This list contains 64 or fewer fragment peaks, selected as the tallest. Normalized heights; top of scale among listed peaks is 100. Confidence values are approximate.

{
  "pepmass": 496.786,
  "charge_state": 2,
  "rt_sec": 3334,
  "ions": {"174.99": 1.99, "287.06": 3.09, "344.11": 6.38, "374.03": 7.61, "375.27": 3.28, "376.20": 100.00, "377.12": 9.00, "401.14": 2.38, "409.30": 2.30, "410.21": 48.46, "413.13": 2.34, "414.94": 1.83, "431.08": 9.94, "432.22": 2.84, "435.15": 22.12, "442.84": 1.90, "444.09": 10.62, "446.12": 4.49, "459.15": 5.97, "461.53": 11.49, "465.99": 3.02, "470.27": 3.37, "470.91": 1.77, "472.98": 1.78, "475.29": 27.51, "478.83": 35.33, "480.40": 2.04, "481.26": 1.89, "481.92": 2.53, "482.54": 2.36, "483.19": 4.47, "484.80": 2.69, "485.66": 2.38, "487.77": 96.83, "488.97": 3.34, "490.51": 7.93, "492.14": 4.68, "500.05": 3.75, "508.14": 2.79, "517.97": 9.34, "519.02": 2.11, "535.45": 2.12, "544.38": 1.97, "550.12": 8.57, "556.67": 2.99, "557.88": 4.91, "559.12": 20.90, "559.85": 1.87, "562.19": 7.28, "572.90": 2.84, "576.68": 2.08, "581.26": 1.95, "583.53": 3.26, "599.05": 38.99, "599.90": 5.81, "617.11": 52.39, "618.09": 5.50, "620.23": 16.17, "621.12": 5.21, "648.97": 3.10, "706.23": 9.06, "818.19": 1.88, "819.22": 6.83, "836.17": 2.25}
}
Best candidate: [+42.0106]-MLGSSVK[+229.1629] - near certain
Modified residues: acetylation on the N-terminus and a TMT 6/10/11-plex tag on K7
Monoisotopic mass: 991.5575 Da
Share of listed intensity explained: 65%
Cleavages seen: 6 of 6
Protein: Neuron navigator 1 (Nav1, Q8CH77)
Observed mass: 991.557 Da
Order not fixed by the main ion series: none
Fragment ions: b2 = 287.06 | b3 = 344.11 | y1 = 376.20 | y1 iso1 = 377.12 | y6^2 = 410.21 | b4-18 = 413.13 | b4 = 431.08 | b4 iso1 = 432.22 | y2 = 475.29 | prec-18^2 = 487.77 | b5-18 = 500.05 | b5 = 517.97 | b5 iso1 = 519.02 | y3 = 562.19 | b6-18 = 599.05 | b6-18 iso1 = 599.90 | b6 = 617.11 | b6 iso1 = 618.09 | y5 = 706.23 | y6 = 819.22

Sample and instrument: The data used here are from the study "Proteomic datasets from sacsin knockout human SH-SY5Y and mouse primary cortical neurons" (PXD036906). Sample species: Mus musculus. Protein digestion was performed with trypsin. MS/MS fragmentation: CID. The fragment scans are low resolution (about ±0.5 m/z).